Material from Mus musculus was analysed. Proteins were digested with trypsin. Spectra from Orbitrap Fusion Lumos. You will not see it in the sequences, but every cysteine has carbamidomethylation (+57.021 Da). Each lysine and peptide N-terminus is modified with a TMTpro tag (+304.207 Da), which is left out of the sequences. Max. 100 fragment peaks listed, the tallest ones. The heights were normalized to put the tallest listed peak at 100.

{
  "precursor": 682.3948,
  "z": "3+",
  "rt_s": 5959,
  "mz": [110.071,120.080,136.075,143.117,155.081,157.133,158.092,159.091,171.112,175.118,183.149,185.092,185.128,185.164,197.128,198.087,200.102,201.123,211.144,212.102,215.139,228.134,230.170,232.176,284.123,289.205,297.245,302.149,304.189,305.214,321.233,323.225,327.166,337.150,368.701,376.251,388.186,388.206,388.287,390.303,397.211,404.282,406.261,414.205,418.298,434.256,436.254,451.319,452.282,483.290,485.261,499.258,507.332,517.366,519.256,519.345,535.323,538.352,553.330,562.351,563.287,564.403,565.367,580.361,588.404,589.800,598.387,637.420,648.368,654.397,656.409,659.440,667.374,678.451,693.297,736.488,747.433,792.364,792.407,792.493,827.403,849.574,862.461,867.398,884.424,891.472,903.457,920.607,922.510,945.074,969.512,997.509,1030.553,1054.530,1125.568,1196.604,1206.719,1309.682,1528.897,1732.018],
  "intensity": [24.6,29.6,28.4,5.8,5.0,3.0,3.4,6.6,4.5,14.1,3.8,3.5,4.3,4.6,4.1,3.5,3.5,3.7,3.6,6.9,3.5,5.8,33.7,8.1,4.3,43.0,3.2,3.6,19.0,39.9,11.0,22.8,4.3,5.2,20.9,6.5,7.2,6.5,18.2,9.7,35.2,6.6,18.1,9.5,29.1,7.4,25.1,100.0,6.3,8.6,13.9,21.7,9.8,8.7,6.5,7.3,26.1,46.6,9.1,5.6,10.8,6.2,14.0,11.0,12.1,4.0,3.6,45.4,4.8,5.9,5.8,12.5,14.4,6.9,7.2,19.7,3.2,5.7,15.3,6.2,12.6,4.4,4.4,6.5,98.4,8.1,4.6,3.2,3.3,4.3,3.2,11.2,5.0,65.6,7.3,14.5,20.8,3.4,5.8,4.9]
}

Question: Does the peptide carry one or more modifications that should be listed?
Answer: Modifications to report: none.

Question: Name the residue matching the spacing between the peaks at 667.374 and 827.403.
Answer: The spacing of 160.029 matches cysteine (C) with carbamidomethylation, whose residue mass is 160.031.

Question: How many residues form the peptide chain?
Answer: Number of residues: 14.

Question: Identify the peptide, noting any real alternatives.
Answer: TFNCGIGAALVVSK
How sure: 0.99
Other contenders: nothing close

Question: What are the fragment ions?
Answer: 451.319 is y_1 | 538.352 is y_2 | 637.420 is y_3 | 736.488 is y_4 | 849.574 is y_5 | 920.607 is y_6 | 406.261 is b_1 | 553.330 is b_2 | 667.374 is b_3 | 827.403 is b_4 | 884.424 is b_5 | 997.509 is b_6 | 1054.530 is b_7 | 1125.568 is b_8 | 1196.604 is b_9 | 1309.682 is b_10 | 535.323 is b_2-H2O | 867.398 is b_5-NH3 | 969.512 is a_6 | 200.102 is internal GAA | 228.134 is internal GIG | 120.080 is Imm-F | 305.214 is intact tag

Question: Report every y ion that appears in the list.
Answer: y1, y2, y3, y4, y5 and y6.

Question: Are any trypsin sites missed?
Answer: Count: 0.

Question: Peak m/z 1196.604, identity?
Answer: At m/z 1196.604: b_9, corresponding to the first 9 residues (TFNCGIGAA), charge 1+.

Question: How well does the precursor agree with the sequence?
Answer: The calculated m/z equals 682.3952; accordingly, the error equals -0.5 ppm.